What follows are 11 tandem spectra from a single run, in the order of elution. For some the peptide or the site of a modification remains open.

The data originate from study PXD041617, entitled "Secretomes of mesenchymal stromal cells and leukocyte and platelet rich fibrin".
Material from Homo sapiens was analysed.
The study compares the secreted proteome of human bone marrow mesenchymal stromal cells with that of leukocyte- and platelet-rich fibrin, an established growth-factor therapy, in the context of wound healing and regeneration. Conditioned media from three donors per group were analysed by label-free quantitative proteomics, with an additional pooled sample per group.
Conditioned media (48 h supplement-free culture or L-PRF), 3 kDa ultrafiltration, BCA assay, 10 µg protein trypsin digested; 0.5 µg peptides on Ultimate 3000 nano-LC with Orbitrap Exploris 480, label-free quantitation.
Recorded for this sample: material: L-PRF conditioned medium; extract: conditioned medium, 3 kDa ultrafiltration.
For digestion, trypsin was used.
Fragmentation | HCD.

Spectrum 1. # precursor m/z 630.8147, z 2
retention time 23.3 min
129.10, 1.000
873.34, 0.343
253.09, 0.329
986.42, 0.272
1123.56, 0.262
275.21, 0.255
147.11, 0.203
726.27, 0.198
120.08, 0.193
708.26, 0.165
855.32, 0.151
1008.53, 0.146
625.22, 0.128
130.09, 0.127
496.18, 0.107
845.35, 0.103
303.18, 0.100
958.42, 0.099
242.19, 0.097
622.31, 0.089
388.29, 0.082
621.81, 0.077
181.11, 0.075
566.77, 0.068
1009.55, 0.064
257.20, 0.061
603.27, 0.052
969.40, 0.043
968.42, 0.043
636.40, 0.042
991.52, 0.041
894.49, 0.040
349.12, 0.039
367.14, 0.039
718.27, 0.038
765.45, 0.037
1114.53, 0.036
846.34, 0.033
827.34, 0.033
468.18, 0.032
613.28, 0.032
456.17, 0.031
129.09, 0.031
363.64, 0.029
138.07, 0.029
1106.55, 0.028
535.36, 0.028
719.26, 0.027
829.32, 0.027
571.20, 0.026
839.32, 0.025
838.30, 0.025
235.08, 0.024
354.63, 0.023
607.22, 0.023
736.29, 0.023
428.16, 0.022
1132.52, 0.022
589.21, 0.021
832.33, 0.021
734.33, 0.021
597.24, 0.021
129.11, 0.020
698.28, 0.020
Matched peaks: nothing assigned
Best candidate: not identified

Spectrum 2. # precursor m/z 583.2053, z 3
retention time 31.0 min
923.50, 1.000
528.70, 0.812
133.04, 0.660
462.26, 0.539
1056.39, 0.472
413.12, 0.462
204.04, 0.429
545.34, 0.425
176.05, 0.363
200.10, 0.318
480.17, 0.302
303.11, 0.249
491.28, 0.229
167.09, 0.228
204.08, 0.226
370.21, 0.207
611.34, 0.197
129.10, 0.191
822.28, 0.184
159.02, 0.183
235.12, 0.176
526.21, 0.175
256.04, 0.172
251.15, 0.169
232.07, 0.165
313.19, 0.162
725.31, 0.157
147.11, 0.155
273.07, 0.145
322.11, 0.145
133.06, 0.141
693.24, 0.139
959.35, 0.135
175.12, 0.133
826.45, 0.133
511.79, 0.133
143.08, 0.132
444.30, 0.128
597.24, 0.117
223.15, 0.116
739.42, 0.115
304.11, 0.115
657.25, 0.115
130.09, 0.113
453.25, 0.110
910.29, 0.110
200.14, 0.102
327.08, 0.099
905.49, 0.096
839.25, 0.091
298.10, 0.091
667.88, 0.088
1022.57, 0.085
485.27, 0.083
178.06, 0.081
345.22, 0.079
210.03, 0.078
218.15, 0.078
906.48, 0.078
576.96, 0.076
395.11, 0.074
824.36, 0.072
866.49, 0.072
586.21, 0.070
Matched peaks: nothing assigned
Best candidate: unknown

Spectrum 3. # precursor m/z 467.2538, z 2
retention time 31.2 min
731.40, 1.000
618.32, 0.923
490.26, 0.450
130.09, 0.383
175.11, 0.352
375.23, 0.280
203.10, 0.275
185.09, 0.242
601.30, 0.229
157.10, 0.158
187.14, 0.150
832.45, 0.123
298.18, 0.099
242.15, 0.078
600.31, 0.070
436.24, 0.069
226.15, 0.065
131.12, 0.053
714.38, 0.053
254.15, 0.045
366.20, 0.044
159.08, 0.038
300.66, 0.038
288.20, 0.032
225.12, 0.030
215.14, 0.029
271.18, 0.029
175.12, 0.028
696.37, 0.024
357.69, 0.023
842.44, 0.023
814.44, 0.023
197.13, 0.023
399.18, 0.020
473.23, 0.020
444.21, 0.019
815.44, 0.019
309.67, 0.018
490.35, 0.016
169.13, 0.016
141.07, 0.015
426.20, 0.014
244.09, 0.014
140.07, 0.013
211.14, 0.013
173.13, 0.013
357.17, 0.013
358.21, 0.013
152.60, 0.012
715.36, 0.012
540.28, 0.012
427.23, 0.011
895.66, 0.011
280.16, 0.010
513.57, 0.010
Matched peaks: nothing assigned
Best candidate: no reliable match

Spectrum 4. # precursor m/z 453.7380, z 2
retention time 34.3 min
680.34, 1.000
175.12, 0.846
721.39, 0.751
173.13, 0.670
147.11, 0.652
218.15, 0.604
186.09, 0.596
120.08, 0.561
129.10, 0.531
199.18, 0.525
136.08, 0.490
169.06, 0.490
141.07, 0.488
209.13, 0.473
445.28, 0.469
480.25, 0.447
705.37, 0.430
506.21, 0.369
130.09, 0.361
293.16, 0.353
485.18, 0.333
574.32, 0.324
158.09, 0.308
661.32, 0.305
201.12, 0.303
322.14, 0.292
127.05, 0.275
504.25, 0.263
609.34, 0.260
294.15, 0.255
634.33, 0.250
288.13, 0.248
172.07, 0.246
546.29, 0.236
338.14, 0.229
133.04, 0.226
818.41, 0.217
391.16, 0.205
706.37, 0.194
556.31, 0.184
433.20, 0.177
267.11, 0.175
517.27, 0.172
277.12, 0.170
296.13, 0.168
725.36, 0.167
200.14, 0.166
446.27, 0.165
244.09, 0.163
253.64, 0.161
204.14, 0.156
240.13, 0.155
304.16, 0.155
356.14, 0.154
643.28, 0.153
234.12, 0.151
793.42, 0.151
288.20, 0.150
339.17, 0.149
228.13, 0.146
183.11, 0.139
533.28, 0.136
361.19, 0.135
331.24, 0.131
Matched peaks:
imm F: 120.08
y1-H2O: 129.10
y1-NH3: 130.09
y1: 147.11
a2: 158.09
b2-NH3: 169.06
b2: 186.09
y2-H2O: 200.14
y2-NH3: 201.12
y2: 218.15
y3: 331.24
y6++: 361.19
int(NFE): 391.16
y4: 445.28
y5-H2O: 556.31
y5: 574.32
y6: 721.39
y7-NH3: 818.41
Best candidate: ANFENLAK (95%)

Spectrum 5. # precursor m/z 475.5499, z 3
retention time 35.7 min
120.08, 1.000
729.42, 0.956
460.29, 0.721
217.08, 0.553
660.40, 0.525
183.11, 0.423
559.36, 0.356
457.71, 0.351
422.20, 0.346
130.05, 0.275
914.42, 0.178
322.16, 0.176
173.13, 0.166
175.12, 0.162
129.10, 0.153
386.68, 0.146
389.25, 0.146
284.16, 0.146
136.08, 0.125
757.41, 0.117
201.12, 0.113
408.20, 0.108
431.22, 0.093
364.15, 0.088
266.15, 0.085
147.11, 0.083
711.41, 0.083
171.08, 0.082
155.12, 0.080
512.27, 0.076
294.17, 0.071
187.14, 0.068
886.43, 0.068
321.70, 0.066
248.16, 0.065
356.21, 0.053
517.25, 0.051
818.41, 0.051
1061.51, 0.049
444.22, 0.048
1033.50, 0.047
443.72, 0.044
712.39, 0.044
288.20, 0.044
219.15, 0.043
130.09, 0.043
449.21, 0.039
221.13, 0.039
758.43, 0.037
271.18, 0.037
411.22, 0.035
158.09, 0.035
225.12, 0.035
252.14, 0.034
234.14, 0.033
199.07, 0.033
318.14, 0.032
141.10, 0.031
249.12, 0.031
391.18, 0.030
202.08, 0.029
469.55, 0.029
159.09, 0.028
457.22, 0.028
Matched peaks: nothing assigned
Best candidate: none found

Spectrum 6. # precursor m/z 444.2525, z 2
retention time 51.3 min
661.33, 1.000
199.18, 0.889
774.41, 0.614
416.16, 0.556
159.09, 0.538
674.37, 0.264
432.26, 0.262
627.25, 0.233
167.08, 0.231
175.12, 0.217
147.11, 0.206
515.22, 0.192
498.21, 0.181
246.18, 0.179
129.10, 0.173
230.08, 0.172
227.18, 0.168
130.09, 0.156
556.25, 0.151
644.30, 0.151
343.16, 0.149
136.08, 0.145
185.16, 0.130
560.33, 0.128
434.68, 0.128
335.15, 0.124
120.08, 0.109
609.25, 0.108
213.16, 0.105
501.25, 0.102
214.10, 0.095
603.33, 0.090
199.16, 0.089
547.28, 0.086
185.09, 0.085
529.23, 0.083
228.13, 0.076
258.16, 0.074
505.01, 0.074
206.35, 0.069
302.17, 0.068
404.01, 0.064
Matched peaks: nothing assigned
Best candidate: no reliable match

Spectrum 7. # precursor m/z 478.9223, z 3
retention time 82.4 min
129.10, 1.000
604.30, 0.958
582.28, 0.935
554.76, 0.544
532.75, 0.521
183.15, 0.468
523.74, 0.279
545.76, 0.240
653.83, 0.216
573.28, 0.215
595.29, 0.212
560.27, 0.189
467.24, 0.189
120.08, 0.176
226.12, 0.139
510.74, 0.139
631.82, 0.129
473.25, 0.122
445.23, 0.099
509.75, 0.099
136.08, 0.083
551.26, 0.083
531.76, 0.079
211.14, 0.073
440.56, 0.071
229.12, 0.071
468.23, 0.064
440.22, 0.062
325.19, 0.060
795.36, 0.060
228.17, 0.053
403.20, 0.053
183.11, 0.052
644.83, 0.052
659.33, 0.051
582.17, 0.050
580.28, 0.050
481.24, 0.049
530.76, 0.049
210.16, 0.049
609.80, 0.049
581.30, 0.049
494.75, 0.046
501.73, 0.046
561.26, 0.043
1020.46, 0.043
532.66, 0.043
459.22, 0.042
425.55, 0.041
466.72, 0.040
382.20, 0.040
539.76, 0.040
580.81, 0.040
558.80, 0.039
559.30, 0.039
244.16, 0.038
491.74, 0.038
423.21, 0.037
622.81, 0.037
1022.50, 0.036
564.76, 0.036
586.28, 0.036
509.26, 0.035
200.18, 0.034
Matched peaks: nothing assigned
Best candidate: unknown

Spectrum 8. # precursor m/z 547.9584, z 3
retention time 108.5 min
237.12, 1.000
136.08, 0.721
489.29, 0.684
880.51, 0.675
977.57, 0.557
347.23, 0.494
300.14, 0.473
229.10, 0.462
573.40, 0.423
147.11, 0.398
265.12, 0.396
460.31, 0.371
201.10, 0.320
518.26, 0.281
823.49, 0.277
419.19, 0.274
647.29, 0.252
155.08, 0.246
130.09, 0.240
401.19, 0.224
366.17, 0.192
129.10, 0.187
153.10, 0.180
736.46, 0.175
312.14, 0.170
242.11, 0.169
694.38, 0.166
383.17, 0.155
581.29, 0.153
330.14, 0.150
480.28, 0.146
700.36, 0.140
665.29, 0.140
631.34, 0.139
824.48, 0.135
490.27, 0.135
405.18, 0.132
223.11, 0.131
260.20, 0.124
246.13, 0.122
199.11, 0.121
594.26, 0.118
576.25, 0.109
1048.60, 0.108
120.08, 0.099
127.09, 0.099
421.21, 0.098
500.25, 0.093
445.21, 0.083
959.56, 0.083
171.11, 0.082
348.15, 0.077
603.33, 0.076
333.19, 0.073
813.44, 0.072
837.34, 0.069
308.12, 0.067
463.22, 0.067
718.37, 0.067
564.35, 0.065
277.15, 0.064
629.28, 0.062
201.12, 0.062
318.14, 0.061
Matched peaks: nothing assigned
Best candidate: none found

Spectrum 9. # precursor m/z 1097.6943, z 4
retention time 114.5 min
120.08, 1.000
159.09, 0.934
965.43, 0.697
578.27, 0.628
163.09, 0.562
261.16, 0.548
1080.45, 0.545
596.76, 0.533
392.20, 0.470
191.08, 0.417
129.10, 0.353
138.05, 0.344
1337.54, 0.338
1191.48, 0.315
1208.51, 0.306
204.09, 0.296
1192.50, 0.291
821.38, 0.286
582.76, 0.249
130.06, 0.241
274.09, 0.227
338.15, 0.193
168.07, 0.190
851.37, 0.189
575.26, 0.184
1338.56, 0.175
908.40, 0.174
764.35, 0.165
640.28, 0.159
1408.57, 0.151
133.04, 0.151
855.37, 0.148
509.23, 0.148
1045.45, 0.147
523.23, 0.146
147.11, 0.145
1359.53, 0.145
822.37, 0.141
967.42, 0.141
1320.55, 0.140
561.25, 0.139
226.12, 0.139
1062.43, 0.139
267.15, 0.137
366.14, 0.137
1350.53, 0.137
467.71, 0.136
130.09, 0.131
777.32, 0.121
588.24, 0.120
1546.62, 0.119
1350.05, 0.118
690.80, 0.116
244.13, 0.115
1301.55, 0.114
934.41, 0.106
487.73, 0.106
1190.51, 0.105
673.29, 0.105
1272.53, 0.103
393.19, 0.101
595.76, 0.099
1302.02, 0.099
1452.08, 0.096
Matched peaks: nothing assigned
Best candidate: unidentified

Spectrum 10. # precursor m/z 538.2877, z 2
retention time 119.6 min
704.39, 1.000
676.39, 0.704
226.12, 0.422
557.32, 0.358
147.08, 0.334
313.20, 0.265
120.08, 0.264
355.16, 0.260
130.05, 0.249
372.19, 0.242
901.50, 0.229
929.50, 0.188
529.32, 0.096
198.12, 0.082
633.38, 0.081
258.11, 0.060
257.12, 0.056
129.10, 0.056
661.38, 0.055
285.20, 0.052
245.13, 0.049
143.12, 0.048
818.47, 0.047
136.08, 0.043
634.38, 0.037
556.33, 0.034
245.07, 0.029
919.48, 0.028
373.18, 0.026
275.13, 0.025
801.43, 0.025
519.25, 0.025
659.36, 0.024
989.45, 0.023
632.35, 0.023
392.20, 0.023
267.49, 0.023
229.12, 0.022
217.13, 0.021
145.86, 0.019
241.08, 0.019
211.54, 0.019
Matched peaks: nothing assigned
Best candidate: unknown

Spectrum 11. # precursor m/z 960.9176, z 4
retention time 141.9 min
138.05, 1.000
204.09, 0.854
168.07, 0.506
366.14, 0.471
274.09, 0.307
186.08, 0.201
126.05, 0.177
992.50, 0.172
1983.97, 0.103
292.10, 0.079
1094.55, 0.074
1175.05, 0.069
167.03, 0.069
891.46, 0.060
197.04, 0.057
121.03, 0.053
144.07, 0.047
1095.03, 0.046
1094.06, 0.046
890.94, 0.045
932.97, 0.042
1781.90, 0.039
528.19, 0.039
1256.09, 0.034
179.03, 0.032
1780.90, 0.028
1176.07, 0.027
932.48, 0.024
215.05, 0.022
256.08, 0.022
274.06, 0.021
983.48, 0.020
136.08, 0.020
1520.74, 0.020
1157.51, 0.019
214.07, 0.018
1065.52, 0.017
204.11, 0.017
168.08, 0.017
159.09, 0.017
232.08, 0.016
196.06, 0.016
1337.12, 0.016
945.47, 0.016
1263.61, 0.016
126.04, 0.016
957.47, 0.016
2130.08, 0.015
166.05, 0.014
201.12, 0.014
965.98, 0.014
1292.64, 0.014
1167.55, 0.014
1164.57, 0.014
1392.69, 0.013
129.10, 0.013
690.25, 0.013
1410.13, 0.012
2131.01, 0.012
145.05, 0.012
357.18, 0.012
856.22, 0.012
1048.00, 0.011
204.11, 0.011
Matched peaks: nothing assigned
Best candidate: none found